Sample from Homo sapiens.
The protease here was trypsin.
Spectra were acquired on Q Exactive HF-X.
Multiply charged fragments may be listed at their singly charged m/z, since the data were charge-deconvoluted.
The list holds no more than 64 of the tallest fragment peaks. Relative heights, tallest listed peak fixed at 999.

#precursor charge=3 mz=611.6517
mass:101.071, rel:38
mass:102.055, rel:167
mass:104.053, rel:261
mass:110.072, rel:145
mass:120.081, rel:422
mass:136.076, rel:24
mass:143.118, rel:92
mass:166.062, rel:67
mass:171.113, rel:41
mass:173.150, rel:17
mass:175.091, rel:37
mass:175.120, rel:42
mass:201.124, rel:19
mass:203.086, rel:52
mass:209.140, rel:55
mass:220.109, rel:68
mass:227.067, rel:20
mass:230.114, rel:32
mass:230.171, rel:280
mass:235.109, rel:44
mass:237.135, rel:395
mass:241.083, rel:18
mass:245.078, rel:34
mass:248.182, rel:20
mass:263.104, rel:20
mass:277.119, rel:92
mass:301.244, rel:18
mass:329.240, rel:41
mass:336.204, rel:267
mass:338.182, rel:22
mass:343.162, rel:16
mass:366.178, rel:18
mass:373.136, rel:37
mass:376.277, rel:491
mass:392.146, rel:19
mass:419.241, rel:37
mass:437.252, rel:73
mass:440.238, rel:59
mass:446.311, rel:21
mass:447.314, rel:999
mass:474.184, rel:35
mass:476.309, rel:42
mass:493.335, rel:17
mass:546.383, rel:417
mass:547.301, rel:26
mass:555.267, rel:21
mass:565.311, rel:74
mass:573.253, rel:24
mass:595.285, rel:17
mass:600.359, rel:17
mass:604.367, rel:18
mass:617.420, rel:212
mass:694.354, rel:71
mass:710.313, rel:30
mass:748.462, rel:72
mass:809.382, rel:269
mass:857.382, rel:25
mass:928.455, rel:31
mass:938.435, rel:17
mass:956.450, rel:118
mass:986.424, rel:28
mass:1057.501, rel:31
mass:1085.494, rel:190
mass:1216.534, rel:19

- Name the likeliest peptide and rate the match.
  VHVTQEDFEMAVAK[TMT6plex]
Match probability: 99%

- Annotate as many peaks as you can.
  101.071 Q immonium | 102.055 E immonium | 104.053 M immonium | 110.072 H immonium | 120.081 F immonium | 143.118 internal AV-CO | 171.113 internal AV | 175.091 internal MA-CO | 201.124 internal VT | 203.086 internal MA | 209.140 a2 | 227.067 internal ED-H2O | 230.114 internal TQ | 230.171 intact tag | 235.109 internal DF-CO | 237.135 b2 | 245.078 internal ED | 263.104 internal DF | 277.119 internal FE | 336.204 b3 | 338.182 internal HVT | 373.136 internal QED | 376.277 y1 | 392.146 internal EDF | 419.241 b4-H2O | 437.252 b4 | 447.314 y2 | 474.184 internal TQED | 546.383 y3 | 547.301 b5-H2O | 565.311 b5 | 617.420 y4 | 694.354 b6 | 748.462 y5 | 809.382 b7 | 928.455 a8 | 938.435 b8-H2O | 956.450 b8 | 1057.501 a9 | 1085.494 b9 | 1216.534 b10

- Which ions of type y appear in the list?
  y1, y2, y3, y4 and y5.